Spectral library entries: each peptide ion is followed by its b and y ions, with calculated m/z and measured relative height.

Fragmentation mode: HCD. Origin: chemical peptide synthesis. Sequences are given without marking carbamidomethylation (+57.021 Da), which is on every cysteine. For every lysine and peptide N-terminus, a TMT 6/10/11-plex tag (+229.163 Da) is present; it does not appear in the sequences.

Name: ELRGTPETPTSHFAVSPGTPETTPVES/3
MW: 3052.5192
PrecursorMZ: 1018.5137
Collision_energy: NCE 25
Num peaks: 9
431.21 100 y4
859.40 29 y8
877.46 14 b14++
926.99 43 b15++
970.51 43 b16++
1098.07 29 b19++
1114.53 29 y11
1201.56 29 y12
1312.16 14 b23++

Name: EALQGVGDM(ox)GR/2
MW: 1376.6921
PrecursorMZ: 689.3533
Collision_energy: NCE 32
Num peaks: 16
175.12 19 y1
232.14 10 y2
359.21 38 b1
379.18 56 y3
430.25 29 b2
543.33 33 b3
551.22 5 y5
671.39 34 b4
707.31 8 y7
728.41 26 b5
827.48 23 b6
835.37 7 y8
948.46 6 y9
999.53 100 b8
1019.49 13 y10
1203.59 3 b10

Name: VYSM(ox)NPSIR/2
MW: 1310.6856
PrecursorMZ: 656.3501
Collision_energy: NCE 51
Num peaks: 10
175.12 100 y1
288.20 18 y2
329.24 83 b1
375.24 4 y3
472.29 28 y4
492.30 45 b2
579.33 54 b3
586.33 12 y5
726.37 3 b4
840.41 1 b5

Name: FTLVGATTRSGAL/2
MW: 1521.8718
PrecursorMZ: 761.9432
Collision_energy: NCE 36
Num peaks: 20
132.10 3 y1
203.14 3 y2
377.24 44 b1
478.29 34 b2
503.29 3 y5
588.85 16 b9++
591.37 41 b3
604.34 3 y6
660.88 3 b11++
690.44 31 b4
696.40 12 b12++
705.39 100 y7
747.46 19 b5
776.43 6 y8
818.50 19 b6
833.45 41 y9
919.55 9 b7
932.52 28 y10
1045.60 19 y11
1146.65 31 y12

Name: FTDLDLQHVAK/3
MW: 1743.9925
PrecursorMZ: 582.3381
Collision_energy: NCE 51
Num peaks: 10
376.28 32 y1
377.24 25 b1
447.31 64 y2
478.29 11 b2
546.38 25 y3
593.31 100 b3
683.44 3 y4
706.40 14 b4
821.42 79 b5
934.51 4 b6

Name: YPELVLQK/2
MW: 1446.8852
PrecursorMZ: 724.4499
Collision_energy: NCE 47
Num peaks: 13
376.28 60 y1
393.23 100 b1
490.29 6 b2
504.33 37 y2
617.42 34 y3
619.33 47 b3
716.49 11 y4
732.41 26 b4
829.57 5 y5
831.48 10 b5
944.57 2 b6
958.61 2 y6
1055.67 7 y7

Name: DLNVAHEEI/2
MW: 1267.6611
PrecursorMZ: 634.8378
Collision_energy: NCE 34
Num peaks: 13
132.10 7 y1
345.20 9 b1
390.19 1 y3
440.25 59 b6++
458.28 5 b2
504.77 57 b7++
527.25 12 y4
569.29 36 b8++
572.32 39 b3
598.28 2 y5
671.39 45 b4
742.43 100 b5
879.49 4 b6

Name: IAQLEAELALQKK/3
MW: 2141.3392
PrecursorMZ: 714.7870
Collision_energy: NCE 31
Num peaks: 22
343.25 47 b1
376.28 29 y1
414.29 24 b2
431.30 21 y3++
487.84 25 y4++
523.36 21 y5++
542.35 17 b3
579.90 30 y6++
655.43 24 b4
679.94 31 y8++
733.53 15 y2
744.46 10 y9++
784.48 19 b5
801.01 17 y10++
855.51 10 b6
861.59 20 y3
865.03 24 y11++
884.04 30 b12++
900.55 100 y12++
974.68 11 y4
984.56 29 b7
1045.71 12 y5

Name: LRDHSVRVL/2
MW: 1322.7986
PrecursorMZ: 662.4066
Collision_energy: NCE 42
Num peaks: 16
231.17 10 y2
343.25 15 b1
387.27 13 y3
419.74 15 b5++
469.27 14 b6++
486.34 9 y4
499.36 13 b2
547.33 53 b7++
573.37 9 y5
596.86 13 b8++
614.38 57 b3
710.43 100 y6
751.44 8 b4
825.46 10 y7
838.47 8 b5
937.54 11 b6

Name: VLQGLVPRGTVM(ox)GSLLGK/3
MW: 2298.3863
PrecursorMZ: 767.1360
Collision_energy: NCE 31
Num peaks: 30
329.24 95 b1
330.24 9 y4++
376.28 27 y1
433.30 50 y2
442.32 50 b2
546.38 36 y3
546.86 27 b8++
570.38 41 b3
575.37 5 b9++
625.89 9 b10++
627.40 14 b4
659.47 14 y4
675.43 9 b11++
730.93 36 y12++
740.49 50 b5
748.94 14 b12++
777.46 9 b13++
780.46 14 y13++
803.52 18 y6
820.97 9 b14++
837.00 14 y14++
839.56 73 b6
865.51 50 y15++
877.51 23 b15++
929.54 55 y16++
934.06 14 b16++
950.55 14 y7
962.57 9 b17++
986.08 100 y17++
1207.69 9 y10

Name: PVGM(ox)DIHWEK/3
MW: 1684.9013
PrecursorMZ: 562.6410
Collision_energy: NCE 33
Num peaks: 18
346.20 3 y3++
376.28 30 y1
414.73 71 y4++
426.29 8 b2
471.27 56 y5++
483.31 4 b3
498.26 30 b7++
505.32 59 y2
528.79 2 y6++
591.30 5 b8++
630.35 3 b4
630.82 2 y8++
655.82 4 b9++
691.40 100 y3
745.38 48 b5
828.46 12 y4
858.46 20 b6
995.52 3 b7